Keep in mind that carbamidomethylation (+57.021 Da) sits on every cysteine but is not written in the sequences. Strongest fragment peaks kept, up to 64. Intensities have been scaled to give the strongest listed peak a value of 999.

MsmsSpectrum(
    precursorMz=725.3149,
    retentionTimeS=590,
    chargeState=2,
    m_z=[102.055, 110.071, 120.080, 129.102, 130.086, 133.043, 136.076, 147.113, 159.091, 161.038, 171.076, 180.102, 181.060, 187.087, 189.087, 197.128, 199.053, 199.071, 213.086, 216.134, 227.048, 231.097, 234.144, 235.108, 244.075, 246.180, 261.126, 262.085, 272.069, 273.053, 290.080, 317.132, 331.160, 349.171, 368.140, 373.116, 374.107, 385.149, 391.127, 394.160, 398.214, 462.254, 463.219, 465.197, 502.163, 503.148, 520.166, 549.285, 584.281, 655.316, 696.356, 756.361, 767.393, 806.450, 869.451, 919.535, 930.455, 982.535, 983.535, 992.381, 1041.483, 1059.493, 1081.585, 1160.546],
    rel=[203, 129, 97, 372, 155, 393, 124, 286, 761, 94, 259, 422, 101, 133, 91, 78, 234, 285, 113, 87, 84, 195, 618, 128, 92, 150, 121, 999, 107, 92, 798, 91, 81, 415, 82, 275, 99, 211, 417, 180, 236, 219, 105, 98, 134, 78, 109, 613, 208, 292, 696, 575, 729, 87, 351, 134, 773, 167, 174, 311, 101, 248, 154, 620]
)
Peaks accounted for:
| m/z | ion |
|---|---|
| 102.06 | E immonium |
| 120.08 | F immonium |
| 129.10 | y1-H2O |
| 130.09 | y1-NH3 |
| 133.04 | a1 |
| 136.08 | Y immonium |
| 147.11 | y1 |
| 213.09 | int. ET-H2O |
| 216.13 | y2-H2O |
| 231.10 | int. ET |
| 234.14 | y2 |
| 235.11 | int. YA |
| 262.09 | a2 |
| 272.07 | b2-H2O |
| 290.08 | b2 |
| 331.16 | y3-H2O |
| 349.17 | y3 |
| 373.12 | b3-H2O |
| 391.13 | b3 |
| 394.16 | int. TEY |
| 462.25 | y4 |
| 463.22 | int. FSLD |
| 465.20 | int. TEYA |
| 502.16 | b4-H2O |
| 520.17 | b4 |
| 549.29 | y5 |
| 696.36 | y6 |
| 767.39 | y7 |
| 930.46 | y8 |
| 1041.48 | y9-H2O |
| 1059.49 | y9 |
| 1160.55 | y10 |
Rank 1: CETEYAFSLDSK
Confidence in the match: very strong
Modified residues: only the fixed ones
Calculated mass: 1448.6130 Da
Bond coverage: 10 of 11
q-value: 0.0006
Neutral mass: 1448.615 Da
Order taken from the database: C1-E2

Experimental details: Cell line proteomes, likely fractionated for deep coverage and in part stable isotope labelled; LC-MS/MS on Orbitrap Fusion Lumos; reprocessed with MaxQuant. Protein digestion was performed with trypsin. The mass spectrometer used for acquisition was Orbitrap Fusion Lumos.